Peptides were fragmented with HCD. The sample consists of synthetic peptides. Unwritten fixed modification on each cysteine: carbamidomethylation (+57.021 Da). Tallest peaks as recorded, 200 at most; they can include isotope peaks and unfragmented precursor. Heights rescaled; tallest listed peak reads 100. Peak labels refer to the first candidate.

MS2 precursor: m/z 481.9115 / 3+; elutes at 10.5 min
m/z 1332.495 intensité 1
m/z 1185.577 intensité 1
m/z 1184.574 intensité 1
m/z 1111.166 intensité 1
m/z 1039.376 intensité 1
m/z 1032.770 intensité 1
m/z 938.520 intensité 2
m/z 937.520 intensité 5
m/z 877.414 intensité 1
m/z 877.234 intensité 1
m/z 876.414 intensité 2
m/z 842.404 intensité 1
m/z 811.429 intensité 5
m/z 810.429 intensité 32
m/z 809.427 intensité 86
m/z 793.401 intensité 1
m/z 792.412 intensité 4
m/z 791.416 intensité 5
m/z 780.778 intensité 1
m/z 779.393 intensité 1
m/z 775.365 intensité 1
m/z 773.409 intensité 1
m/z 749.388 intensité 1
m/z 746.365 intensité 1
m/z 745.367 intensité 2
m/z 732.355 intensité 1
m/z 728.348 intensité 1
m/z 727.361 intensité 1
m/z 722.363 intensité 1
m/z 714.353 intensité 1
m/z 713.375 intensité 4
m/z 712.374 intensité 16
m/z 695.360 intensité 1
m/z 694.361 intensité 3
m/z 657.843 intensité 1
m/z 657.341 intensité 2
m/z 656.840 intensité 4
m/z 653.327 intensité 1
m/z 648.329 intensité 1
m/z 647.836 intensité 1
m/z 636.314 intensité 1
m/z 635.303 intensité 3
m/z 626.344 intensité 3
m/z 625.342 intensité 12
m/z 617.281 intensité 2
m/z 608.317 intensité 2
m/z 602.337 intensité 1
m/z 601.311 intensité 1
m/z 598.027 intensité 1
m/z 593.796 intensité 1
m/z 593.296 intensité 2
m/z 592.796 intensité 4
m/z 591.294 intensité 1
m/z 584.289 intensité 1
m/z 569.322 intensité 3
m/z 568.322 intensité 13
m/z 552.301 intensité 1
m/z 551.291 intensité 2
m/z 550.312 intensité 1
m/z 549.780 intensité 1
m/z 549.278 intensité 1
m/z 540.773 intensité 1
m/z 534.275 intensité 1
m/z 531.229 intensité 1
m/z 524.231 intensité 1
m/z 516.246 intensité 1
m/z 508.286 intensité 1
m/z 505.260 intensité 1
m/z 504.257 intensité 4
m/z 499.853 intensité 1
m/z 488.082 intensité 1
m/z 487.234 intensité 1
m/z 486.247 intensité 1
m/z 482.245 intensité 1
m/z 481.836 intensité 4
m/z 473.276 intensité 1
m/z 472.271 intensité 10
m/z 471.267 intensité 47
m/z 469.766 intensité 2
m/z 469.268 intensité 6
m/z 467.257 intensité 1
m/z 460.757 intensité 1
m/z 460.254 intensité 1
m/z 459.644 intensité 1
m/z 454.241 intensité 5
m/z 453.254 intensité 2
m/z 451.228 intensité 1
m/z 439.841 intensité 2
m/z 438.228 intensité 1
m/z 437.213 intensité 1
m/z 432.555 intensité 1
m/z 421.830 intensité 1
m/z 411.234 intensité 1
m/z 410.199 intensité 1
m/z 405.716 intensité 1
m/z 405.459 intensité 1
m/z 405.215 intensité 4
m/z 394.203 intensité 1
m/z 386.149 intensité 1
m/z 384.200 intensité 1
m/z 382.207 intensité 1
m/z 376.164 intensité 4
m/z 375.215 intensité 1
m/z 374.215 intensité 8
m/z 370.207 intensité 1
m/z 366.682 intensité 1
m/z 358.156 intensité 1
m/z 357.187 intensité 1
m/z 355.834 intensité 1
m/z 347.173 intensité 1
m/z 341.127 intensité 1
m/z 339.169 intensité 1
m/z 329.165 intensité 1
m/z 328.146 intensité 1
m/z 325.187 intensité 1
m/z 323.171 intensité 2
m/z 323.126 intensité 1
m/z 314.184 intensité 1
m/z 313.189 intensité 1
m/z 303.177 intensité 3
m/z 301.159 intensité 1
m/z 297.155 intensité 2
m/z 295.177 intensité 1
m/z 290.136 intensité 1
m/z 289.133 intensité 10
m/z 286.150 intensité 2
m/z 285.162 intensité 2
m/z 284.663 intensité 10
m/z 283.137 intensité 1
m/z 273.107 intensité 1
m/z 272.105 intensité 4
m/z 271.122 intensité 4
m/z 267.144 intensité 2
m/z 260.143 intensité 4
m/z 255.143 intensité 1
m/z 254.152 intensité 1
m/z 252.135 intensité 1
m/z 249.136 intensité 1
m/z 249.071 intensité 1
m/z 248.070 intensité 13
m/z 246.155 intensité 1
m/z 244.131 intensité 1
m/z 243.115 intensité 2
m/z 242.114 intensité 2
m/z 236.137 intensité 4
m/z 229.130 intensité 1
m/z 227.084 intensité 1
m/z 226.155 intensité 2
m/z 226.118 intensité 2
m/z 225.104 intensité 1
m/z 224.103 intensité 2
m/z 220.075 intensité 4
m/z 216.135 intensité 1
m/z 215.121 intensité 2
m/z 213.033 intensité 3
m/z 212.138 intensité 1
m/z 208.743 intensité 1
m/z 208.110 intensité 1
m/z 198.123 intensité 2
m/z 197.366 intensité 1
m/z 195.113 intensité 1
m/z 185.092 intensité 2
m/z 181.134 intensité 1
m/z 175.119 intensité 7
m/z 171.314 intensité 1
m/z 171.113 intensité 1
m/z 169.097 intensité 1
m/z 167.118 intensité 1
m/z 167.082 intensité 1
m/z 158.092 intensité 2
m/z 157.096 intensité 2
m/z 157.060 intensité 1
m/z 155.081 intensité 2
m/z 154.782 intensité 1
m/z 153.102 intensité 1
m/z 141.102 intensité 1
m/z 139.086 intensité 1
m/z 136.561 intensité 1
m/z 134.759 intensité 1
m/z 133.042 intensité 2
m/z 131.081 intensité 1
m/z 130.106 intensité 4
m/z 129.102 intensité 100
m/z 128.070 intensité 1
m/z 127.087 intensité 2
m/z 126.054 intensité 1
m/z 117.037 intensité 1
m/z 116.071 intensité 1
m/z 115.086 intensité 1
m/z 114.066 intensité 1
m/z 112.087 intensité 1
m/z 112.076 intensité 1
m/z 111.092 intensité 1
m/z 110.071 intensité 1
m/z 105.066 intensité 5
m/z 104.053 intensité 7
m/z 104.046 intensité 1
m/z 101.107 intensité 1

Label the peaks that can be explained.
y1 +R = 175.12, y2 +A = 246.16, y3 +G = 303.18, y4 +A = 374.22, y5 +P = 471.27, y5^2+ = 236.14, y6 +P = 568.32, y6^2+ = 284.66, y7 +G = 625.34, y8 +S = 712.37, y9 +P = 809.43, y9^2+ = 405.22, y10 +K = 937.52, y10^2+ = 469.27, y11^2+ +C = 549.28, y12 +S = 1184.57, y12^2+ = 592.80, y13^2+ +K = 656.84, y13^3+ = 438.23, b2 +MK = 260.14, b3 +S = 347.17, b5 +CK = 635.30, b6 +P = 732.36, b6^2+ = 366.68, b7^2+ +S = 410.20, b8 +G = 876.41, b9^2+ +P = 487.23, y1-17 = 158.09, y2-17 = 229.13, y3-17 = 286.15, y4-17 = 357.19, y5-17 = 454.24, y6-17 = 551.29, y7-17 = 608.32, y8-18 = 694.36, y9-18 = 791.42, y10-18^2+ = 460.25, y10-17^2+ = 460.76, y11-17^2+ = 540.77, y12-17^2+ = 584.29, y13-18^2+ = 647.84, y13-17^2+ = 648.33, b2-17 = 243.12, b3-18 = 329.17, precursor^2+ = 722.36, int. GP-28 = 127.09, int. PA-28 = 141.10, int. GP = 155.08, int. PS-28 = 157.10, int. PS-18 = 167.08, int. PP-28 = 167.12, int. PA = 169.10, int. PS = 185.09, int. PP = 195.11, int. KS-18 = 198.12, int. KS = 216.14, int. SC-28 = 220.08, int. PSG-18 = 224.10, int. PAG = 226.12, int. KP = 226.16, int. PSG = 242.11, int. SC = 248.07, int. GPP = 252.14, int. CK = 289.13, int. KPS-18 = 295.18, int. PAGA = 297.16, int. KPS = 313.19, int. GPPA = 323.17, int. PSGP = 339.17, int. KSC-18 = 358.16, int. KPSG = 370.21, int. KSC = 376.16, int. KSCK = 504.26, K immonium = 101.11, M immonium = 104.05, R-17 immonium = 112.09, C(cam) immonium = 133.04, int. PSG-18 iso1 = 225.10, int. SC iso1 = 249.07, y6^2+ iso1 = 285.16, int. CK iso1 = 290.14, y4 iso1 = 375.22, y9^2+ iso1 = 405.72, y10^2+ iso1 = 469.77, y5 iso1 = 472.27, y5 iso2 = 473.28, int. KSCK iso1 = 505.26, y11^2+ iso1 = 549.78, y6 iso1 = 569.32, y12^2+ iso1 = 593.30, y12^2+ iso2 = 593.80, y7 iso1 = 626.34, y13^2+ iso1 = 657.34, y13^2+ iso2 = 657.84, y8-18 iso1 = 695.36, y8 iso1 = 713.38, y9-18 iso1 = 792.41, y9 iso1 = 810.43, y9 iso2 = 811.43, b8 iso1 = 877.41, y10 iso1 = 938.52, y12 iso1 = 1185.58

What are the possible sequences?
1) MKSCKPSGPPAGAR: 0.99